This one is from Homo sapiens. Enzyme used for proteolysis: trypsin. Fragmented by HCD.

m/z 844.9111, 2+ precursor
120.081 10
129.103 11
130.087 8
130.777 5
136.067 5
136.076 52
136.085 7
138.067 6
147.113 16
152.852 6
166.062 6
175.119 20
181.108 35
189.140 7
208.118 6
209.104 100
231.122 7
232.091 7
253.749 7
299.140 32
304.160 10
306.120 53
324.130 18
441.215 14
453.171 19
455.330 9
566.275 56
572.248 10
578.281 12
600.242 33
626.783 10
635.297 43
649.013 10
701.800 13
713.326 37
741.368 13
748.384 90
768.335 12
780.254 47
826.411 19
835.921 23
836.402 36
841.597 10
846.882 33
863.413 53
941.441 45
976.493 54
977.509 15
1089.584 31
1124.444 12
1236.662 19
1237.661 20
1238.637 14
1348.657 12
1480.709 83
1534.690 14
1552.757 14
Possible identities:
#1 HADEFLLDLGHHER 99%
Modifications: none
Chemical formula: C74H109N23O23
Calculated monoisotopic mass: 1687.8067 Da
Mass error: +0.6 ppm
From protein: Alpha-(1,6)-fucosyltransferase (FUT8, Q9BYC5)
Protein positions: 148-161
Ions assigned: 120.081 is imm(F); 175.119 is y1; 181.108 is a2; 209.104 is b2; 304.160 is y2; 306.120 is b3-H2O; 324.130 is b3; 441.215 is y3; 453.171 is b4; 572.248 is a5; 578.281 is y4; 600.242 is b5; 635.297 is y5; 713.326 is b6; 748.384 is y6; 826.411 is b7; 835.921 is precursor-H2O++; 836.402 is precursor-NH3++; 863.413 is y7; 941.441 is b8; 976.493 is y8; 1089.584 is y9; 1236.662 is y10; 1237.661 is y10 iso1; 1348.657 is y11-NH3; 1480.709 is y12